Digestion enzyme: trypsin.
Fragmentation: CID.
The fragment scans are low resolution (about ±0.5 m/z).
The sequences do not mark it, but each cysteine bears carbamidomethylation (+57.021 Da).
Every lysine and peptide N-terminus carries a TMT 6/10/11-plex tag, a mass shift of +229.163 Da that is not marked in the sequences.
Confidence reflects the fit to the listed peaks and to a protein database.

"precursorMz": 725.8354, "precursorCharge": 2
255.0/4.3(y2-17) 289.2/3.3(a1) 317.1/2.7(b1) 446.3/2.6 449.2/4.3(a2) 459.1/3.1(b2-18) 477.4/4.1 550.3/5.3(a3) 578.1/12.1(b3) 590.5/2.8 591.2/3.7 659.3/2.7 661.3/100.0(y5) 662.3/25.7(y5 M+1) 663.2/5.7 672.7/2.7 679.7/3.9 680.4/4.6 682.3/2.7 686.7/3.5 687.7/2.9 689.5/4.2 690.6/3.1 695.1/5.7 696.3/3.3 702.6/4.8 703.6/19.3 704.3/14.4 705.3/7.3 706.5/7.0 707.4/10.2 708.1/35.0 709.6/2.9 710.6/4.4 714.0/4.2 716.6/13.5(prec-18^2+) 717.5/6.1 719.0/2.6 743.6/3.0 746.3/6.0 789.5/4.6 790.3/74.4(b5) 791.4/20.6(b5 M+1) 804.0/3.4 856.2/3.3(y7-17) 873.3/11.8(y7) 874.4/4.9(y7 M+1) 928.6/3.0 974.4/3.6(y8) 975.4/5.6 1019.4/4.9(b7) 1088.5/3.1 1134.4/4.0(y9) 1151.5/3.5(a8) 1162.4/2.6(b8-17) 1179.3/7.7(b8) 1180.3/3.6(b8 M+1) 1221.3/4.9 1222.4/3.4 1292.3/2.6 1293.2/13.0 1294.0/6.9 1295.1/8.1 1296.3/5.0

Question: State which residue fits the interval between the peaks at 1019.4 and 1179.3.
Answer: The spacing comes out at 159.9. That corresponds to cysteine (C) with carbamidomethylation, residue mass 160.0.

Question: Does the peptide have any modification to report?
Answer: No modification to report.

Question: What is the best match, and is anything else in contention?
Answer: SCTPDTQCPR (almost certain, 99%)

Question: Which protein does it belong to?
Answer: (E3-independent) E2 ubiquitin-conjugating enzyme UBE2O (Ube2o, Q6ZPJ3, Mus musculus), residues 394 to 403.